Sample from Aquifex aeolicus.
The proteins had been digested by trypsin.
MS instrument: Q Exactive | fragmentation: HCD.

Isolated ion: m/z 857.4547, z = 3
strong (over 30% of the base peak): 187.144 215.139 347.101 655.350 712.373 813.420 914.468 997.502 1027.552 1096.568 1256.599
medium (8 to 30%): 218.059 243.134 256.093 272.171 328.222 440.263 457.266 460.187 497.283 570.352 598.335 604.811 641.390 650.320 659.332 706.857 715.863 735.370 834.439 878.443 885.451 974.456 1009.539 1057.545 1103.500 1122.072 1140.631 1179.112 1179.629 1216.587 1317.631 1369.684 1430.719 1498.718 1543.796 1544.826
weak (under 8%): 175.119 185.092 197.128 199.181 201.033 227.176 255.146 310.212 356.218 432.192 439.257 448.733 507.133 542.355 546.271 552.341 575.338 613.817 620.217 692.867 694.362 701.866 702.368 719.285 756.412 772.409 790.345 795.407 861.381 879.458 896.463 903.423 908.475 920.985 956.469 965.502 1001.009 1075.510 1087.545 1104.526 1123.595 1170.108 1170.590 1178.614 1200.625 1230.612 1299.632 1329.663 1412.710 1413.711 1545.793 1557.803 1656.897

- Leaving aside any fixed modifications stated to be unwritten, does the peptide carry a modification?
  Yes. Reportable: carbamidomethylation on C11.

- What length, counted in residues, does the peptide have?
  Residue count: 25.

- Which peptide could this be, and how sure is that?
  1. TLIELADEKGC(+57.02)SLILTTGGTGPAPR	99%

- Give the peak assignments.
  175.119 → y1
187.144 → a2
197.128 → b2-H2O
199.181 → internal-LI-CO
215.139 → b2
227.176 → internal-LI
243.134 → internal-IE
255.146 → y2-NH3
272.171 → y2
310.212 → b3-H2O
328.222 → b3
356.218 → internal-LIE
439.257 → b4-H2O
440.263 → y4
448.733 → y10-H2O(2+)
457.266 → b4
497.283 → y5
542.355 → a5
552.341 → b5-H2O
570.352 → b5
598.335 → y6
641.390 → b6
650.320 → b12-H2O(2+)
655.350 → y7
694.362 → y8-H2O
706.857 → b13-H2O(2+)
712.373 → y8
715.863 → b13(2+)
756.412 → b7
772.409 → b14(2+)
795.407 → y9-H2O
813.420 → y9
834.439 → y17-H2O(2+)
879.458 → b16(2+)
885.451 → b8
896.463 → y10-H2O
914.468 → y10
920.985 → b17-H2O(2+)
956.469 → y19-H2O(2+)
965.502 → y19(2+)
1001.009 → y20(2+)
1009.539 → y11-H2O
1027.552 → y11
1057.545 → y21(2+)
1122.072 → y22(2+)
1123.595 → y12-NH3
1140.631 → y12
1170.108 → y23-NH3(2+)
1178.614 → y23(2+)
1179.112 → y23(2+) isotope
1230.612 → b11
1299.632 → b12-H2O
1317.631 → b12
1412.710 → b13-H2O
1413.711 → b13-NH3
1430.719 → b13
1543.796 → b14
1557.803 → y16
1656.897 → b15
Probably co-isolated: GC(+57.02)EIC(+57.02)VYVC(+57.02)SDLLK, charge 2, m/z 858.39; its peaks: b2 218.059, b3 347.101, b4 460.187, y5 575.338, b5 620.217, b6 719.285, y6 735.370, y8 997.502, y9 1096.568, y10 1256.599, y11 1369.684, y12 1498.718